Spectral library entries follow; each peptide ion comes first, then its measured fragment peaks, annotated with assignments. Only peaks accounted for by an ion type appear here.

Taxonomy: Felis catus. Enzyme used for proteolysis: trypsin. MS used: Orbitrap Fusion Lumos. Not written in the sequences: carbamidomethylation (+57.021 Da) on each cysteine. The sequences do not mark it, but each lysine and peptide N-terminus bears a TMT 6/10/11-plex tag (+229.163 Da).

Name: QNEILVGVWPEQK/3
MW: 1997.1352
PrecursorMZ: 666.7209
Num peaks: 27
159.091 66 Imm-W
199.107 10 PE-CO internal
227.102 8 PE internal
230.170 31 cleaved tag
356.713 3 y4-H2O^2+
358.229 5 b1
365.719 21 y4^2+
376.276 37 y1
472.272 5 b2
487.308 10 y2-NH3
504.334 38 y2
573.318 7 a3
601.314 51 b3
615.366 4 y3-H2O
633.378 23 y3
686.407 6 a4
713.404 4 y4-NH3
714.399 67 b4
730.430 100 y4
799.491 6 a5
827.483 61 b5
898.551 4 a6
916.512 14 y5
926.552 23 b6
983.572 58 b7
1054.646 7 a8
1082.640 19 b8
Estimated confidence: 99%

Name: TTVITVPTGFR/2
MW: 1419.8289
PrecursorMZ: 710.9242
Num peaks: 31
120.081 16 Imm-F
158.093 14 y1-NH3
175.119 47 y1
230.170 100 cleaved tag
238.119 12 PTG-H2O internal
256.130 8 PTG internal
303.223 32 a1
305.161 9 y2-NH3
331.218 41 b1
362.184 15 y3-NH3
403.198 14 PTGF internal
404.271 8 a2
414.255 11 b2-H2O
432.266 53 b2
503.339 20 a3
531.334 76 b3
560.283 63 y5-NH3
577.310 50 y5
644.419 63 b4
676.378 20 y6
701.917 33 prec-H2O^2+
717.474 8 a5
727.456 52 b5-H2O
745.466 96 b5
777.425 44 y7
816.542 9 a6
826.524 41 b6-H2O
844.533 34 b6
890.510 62 y8
989.578 32 y9
1090.625 68 y10
Estimated confidence: 99%

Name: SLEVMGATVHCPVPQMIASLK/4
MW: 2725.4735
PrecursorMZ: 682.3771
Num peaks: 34
104.053 13 Imm-M
110.071 19 Imm-H
198.124 6 PQ-CO internal
226.119 36 PQ internal
230.171 21 cleaved tag
298.098 9 HC internal
357.160 21 CPV internal
376.276 72 y1
489.361 25 y2
494.220 6 VHCP internal
559.330 19 b3
576.393 66 y3
627.841 29 b10^2+
629.419 9 y4-H2O
647.430 79 y4
658.399 25 b4
698.849 5 b11-H2O^2+
707.856 68 b11^2+
756.383 11 b12^2+
760.515 15 y5
789.439 11 b5
805.917 100 b13^2+
846.460 11 b6
891.557 9 y6
896.501 28 y14-H2O^2+
917.497 10 b7
918.474 37 b15^2+
983.992 7 b16^2+
1000.535 10 b8-H2O
1018.545 22 b8
1099.603 19 b9-H2O
1117.615 17 b9
1254.673 10 b10
1414.701 5 b11
Estimated confidence: 99%

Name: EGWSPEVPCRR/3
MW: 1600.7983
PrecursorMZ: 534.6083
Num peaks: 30
112.087 12 Imm-R-NH3
159.091 13 Imm-W
175.119 55 y1
199.108 8 PE-CO internal
227.102 21 PE internal
230.170 49 cleaved tag
258.091 12 PC internal
286.142 25 y4-NH3^2+
294.655 37 y4^2+
314.133 8 SPE internal
331.217 12 y2
344.190 83 y5^2+
359.213 18 b1
414.192 12 PCR internal
416.234 34 b2
457.237 27 y7^2+
474.225 12 y3-NH3
500.756 9 y8^2+
571.277 77 y4-NH3
574.320 32 a3
588.304 35 y4
602.312 46 b3
622.303 27 y10^2+
661.350 14 a4
670.345 27 y5-NH3
671.337 37 b4-H2O
689.346 100 b4
887.445 31 a6
896.440 26 y7-NH3
915.440 74 b6
Estimated confidence: 99%

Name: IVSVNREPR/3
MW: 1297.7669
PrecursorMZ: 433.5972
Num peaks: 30
112.087 9 Imm-R-NH3
158.093 4 y1-NH3
159.113 4 VS-CO internal
175.119 35 y1
187.108 3 VS internal
230.171 22 cleaved tag
254.162 5 y2-H2O
255.146 14 y2-NH3
272.172 100 y2
315.260 12 a1
343.255 28 b1
383.205 4 y3-H2O
401.215 4 y3
414.329 3 a2
442.324 35 b2
449.788 32 b6^2+
478.769 8 y8^2+
501.361 6 a3
511.345 14 b3-H2O
514.310 16 b7^2+
529.356 51 b3
540.290 7 y4-NH3
600.430 3 a4
610.414 5 b4-H2O
628.425 9 b4
654.333 23 y5-NH3
742.464 6 b5
753.401 5 y6-NH3
840.433 17 y7-NH3
939.502 14 y8-NH3
Estimated confidence: 99%